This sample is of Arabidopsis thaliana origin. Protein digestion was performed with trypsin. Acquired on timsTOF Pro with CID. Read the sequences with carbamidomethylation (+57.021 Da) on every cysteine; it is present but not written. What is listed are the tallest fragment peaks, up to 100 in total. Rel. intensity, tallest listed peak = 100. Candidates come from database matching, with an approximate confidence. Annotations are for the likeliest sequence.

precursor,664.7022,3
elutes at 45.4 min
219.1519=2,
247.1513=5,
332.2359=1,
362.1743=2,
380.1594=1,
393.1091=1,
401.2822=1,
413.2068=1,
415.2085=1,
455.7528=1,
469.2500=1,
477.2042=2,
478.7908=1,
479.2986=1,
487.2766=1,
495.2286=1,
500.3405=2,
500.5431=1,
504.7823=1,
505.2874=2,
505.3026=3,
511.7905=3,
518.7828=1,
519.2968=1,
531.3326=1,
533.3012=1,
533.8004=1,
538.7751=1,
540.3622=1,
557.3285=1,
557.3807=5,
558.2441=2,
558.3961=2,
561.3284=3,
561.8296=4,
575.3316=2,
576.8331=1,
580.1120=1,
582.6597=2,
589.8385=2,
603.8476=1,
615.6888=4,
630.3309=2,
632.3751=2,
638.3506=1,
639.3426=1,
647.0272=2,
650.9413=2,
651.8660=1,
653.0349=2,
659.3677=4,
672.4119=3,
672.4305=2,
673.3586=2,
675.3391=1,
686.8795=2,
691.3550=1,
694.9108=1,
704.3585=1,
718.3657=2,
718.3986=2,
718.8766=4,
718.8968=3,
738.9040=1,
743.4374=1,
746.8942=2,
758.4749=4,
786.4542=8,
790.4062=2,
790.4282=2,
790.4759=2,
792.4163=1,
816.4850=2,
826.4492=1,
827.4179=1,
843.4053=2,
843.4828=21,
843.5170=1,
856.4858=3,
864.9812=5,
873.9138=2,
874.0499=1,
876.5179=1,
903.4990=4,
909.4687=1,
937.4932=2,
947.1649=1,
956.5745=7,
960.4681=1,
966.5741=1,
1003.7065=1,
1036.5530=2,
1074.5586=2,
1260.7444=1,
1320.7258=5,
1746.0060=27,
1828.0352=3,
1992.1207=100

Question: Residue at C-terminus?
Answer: Arginine, written R.

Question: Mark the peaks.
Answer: y3 = 401.2822, y5 = 557.3807, y6 = 672.4119, y7 = 786.4542, y8 = 843.4828, y9 = 956.5745, y9^2+ = 478.7908, y14^2+ = 758.4749, y16^3+ = 582.6597, y17^3+ = 615.6888, b2 = 247.1513, b3 = 362.1743, b4 = 477.2042, b7 = 790.4062, b8 = 937.4932, b8^2+ = 469.2500, b9 = 1036.5530, b9^2+ = 518.7828, b10^2+ = 575.3316, b12 = 1320.7258, b13^2+ = 718.3657, b14^2+ = 746.8942, y5-NH3 = 540.3622, y8-NH3 = 826.4492, y16-NH3^2+ = 864.9812, y17-NH3 = 1828.0352, a2 = 219.1519, parent = 1992.1207

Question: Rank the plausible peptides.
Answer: FVDDKKGFVLGNDGVLLR (confident, 99%)